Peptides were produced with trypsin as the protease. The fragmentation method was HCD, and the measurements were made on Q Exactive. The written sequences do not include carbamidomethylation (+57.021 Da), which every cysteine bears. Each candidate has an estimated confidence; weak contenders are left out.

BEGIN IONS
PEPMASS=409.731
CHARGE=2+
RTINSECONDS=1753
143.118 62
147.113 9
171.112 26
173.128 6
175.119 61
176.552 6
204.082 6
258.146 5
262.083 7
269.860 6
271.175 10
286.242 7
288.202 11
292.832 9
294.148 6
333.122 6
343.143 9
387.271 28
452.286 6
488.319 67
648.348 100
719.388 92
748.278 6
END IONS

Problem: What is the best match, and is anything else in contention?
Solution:
- VACTVLR (confidence 0.99)

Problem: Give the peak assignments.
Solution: 648.35 is y5, 719.39 is y6, 488.32 is y4, 143.12 is a2, 175.12 is y1, 387.27 is y3, 171.11 is b2, 288.20 is y2, 271.18 is y2-NH3, 262.08 is internal CT, 333.12 is internal ACT